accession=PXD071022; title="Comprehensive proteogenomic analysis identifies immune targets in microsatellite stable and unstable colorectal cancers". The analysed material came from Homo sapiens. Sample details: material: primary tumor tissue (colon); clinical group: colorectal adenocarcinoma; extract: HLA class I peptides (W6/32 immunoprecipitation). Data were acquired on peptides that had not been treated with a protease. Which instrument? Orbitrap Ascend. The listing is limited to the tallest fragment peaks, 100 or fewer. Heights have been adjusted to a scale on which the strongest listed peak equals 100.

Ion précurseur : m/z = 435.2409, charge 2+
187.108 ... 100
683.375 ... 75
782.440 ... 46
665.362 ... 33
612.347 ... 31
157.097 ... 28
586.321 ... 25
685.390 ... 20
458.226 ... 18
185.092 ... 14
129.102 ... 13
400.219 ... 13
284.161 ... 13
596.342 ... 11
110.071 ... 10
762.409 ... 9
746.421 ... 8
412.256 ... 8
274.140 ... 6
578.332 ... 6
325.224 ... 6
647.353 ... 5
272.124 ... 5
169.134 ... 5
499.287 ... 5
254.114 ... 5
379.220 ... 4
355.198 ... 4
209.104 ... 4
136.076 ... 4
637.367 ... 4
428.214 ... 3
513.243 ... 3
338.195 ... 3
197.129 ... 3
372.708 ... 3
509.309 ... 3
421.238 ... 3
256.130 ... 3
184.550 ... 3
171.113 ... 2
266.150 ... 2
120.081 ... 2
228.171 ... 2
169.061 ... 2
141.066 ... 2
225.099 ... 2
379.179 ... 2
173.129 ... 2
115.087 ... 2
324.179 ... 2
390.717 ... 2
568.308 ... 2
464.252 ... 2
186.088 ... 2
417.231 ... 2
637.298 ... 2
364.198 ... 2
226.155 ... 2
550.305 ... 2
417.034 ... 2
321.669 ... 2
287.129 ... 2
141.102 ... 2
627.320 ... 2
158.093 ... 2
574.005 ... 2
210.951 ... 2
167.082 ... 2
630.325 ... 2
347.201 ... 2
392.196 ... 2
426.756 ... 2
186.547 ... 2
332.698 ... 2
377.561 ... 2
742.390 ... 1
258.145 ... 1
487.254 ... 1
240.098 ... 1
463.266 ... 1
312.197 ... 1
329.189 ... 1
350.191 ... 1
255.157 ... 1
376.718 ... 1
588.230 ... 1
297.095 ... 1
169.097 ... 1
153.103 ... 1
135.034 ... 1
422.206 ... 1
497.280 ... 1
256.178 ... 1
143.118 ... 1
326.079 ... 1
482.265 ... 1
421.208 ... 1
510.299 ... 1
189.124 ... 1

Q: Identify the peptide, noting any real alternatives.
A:
* SPVKPSSPA (99%)

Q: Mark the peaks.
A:
y2 +PA 187.11
y3 +S 274.14
y5 +PS 458.23
y6 +K 586.32
y7 +V 685.39
y8 +P 782.44
b2 +SP 185.09
b3 +V 284.16
b4 +K 412.26
b5 +P 509.31
b5(2+) 255.16
b6 +S 596.34
b7 +S 683.38
b8(2+) +P 390.72
y2-H2O 169.10
y3-H2O 256.13
y6-H2O 568.31
b2-H2O 167.08
b3-H2O 266.15
b6-H2O 578.33
b7-H2O 665.36
b8-H2O 762.41
a2 157.10
PV-CO internal 169.13
PV internal 197.13
KP internal 226.16
VK internal 228.17
PSS-H2O internal 254.11
PSS internal 272.12
PVK internal 325.22
KPSS internal 400.22

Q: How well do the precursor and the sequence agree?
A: The m/z should be 435.2400 in theory, so the error is +2.1 ppm.

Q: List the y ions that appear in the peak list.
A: y2, y3, y5, y6, y7 and y8.